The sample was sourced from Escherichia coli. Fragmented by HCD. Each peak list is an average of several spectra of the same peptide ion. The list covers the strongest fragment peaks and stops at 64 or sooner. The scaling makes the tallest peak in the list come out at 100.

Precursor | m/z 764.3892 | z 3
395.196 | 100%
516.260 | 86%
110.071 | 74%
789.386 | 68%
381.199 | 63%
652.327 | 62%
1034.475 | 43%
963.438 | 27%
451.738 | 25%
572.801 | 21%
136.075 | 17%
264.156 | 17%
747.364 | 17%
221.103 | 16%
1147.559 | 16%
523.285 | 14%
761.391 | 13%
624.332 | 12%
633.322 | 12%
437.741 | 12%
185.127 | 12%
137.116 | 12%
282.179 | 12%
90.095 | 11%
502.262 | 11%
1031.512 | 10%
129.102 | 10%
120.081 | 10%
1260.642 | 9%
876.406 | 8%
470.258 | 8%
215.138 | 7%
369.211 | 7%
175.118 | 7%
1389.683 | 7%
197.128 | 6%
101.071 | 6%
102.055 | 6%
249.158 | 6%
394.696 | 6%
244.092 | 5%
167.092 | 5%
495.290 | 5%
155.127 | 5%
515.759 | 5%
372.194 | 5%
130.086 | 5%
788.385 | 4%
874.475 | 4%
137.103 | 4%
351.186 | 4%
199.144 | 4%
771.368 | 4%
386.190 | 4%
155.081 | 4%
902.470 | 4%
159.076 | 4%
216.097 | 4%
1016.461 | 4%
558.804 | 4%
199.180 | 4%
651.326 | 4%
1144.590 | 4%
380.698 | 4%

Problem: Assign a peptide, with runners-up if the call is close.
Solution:
1) VR(+10.01)QEEHIELIASENYTSPR(+10.01), confident, 99%

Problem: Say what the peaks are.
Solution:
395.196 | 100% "b6^2"
516.260 | 86% "b8^2"
110.071 | 74% "immonium H"
789.386 | 68% "b6"
381.199 | 63% "?"
652.327 | 62% "b5"
1034.475 | 43% "y9"
963.438 | 27% "y8"
451.738 | 25% "b7^2"
572.801 | 21% "b9^2"
136.075 | 17% "immonium Y"
264.156 | 17% "?"
747.364 | 17% "y6"
221.103 | 16% "?"
1147.559 | 16% "y10"
523.285 | 14% "b4"
761.391 | 13% "a6"
624.332 | 12% "a5"
633.322 | 12% "y5"
437.741 | 12% "?"
185.127 | 12% "y1"
137.116 | 12% "?"
282.179 | 12% "y2"
90.095 | 11% "?"
502.262 | 11% "?"
1031.512 | 10% "b8"
129.102 | 10% "?"
120.081 | 10% "?"
1260.642 | 9% "y11"
876.406 | 8% "y7"
470.258 | 8% "y4"
215.138 | 7% "?"
369.211 | 7% "y3"
175.118 | 7% "?"
1389.683 | 7% "y12"
197.128 | 6% "?"
101.071 | 6% "immonium Q"
102.055 | 6% "immonium E"
249.158 | 6% "b2-NH3"
394.696 | 6% "?"
244.092 | 5% "internal EN"
167.092 | 5% "?"
495.290 | 5% "a4"
155.127 | 5% "?"
515.759 | 5% "?"
372.194 | 5% "?"
130.086 | 5% "?"
788.385 | 4% "?"
874.475 | 4% "a7"
137.103 | 4% "?"
351.186 | 4% "?"
199.144 | 4% "?"
771.368 | 4% "b6-H2O"
386.190 | 4% "b6-H2O^2"
155.081 | 4% "?"
902.470 | 4% "b7"
159.076 | 4% "internal AS"
216.097 | 4% "internal EN-CO"
1016.461 | 4% "y9-H2O"
558.804 | 4% "?"
199.180 | 4% "?"
651.326 | 4% "?"
1144.590 | 4% "b9"
380.698 | 4% "?"

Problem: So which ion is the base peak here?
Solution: The annotation at m/z 395.196 is b6^2, which stands for the first 6 residues (VRQEEH), charge 2+.

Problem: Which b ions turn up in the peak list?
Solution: b4, b5, b6, b7, b8 and b9.